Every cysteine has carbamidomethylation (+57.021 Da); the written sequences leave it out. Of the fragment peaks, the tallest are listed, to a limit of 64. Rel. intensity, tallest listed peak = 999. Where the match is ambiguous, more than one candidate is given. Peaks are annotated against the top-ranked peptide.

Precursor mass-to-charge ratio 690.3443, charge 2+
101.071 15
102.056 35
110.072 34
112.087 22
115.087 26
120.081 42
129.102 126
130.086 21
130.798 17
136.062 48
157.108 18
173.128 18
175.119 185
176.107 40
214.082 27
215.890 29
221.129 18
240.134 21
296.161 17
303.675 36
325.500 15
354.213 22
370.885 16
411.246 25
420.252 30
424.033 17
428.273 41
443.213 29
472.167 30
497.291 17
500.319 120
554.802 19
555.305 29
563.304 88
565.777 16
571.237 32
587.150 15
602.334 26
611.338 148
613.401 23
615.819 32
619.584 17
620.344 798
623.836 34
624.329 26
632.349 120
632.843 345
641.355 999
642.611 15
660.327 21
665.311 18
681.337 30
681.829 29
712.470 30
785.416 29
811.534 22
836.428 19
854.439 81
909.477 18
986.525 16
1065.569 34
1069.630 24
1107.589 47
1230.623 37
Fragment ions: none
Top candidate: unknown

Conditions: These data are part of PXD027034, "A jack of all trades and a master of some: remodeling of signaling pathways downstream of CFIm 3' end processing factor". The sample was prepared from Homo sapiens. Sample conditions: material: cultured cells (cell line). Instrument = Q Exactive HF.